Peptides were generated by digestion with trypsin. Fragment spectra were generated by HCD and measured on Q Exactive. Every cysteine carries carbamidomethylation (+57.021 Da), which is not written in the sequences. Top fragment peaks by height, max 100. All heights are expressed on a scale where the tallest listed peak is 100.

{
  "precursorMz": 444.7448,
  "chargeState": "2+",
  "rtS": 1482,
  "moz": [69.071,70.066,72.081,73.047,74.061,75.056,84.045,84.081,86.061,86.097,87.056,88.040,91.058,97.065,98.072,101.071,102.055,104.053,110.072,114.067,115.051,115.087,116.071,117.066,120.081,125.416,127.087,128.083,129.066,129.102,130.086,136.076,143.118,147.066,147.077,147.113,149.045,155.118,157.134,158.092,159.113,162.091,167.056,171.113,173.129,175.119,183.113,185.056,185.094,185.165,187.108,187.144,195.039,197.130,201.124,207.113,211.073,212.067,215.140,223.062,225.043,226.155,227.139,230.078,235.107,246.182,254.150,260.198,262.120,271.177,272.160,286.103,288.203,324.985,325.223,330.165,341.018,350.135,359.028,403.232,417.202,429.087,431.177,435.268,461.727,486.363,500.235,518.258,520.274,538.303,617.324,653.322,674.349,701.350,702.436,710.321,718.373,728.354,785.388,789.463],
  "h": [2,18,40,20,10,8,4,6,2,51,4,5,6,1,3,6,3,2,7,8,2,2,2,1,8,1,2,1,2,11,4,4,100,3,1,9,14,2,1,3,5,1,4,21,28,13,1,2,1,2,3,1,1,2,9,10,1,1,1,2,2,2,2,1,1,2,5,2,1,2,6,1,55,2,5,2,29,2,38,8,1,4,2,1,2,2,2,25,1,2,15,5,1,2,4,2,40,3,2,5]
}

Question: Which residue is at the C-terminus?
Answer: Arginine, written R.

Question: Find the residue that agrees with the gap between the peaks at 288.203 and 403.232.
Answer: That is a gap of 115.029, so it matches aspartate (D) (residue mass 115.027).

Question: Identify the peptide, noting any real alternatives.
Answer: GITVDDLR
P(correct): 0.99

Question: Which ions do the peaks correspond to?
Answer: 72.081 Imm-V, 74.061 Imm-T, 86.097 Imm-L/I, 88.040 Imm-D, 143.118 a2, 158.092 y1-NH3, 171.113 b2, 173.129 internal TV-CO, 175.119 y1, 183.113 internal TV-H2O, 187.144 internal IT-CO, 197.130 internal IT-H2O, 201.124 internal TV, 215.140 internal IT, 254.150 b3-H2O, 271.177 y2-NH3, 272.160 b3, 288.203 y2, 403.232 y3, 431.177 internal TVDD, 518.258 y4, 617.324 y5, 701.350 y6-NH3, 718.373 y6

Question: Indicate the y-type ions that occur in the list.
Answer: y1, y2, y3, y4, y5 and y6.

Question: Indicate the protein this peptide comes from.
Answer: Oxidoreductase, short chain dehydrogenase/reductase family protein (ANACAC_03734, B0MJC2, Anaerostipes caccae), residues 248 to 255; the same sequence is also encoded elsewhere (other genes: 1).

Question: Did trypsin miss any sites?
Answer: No.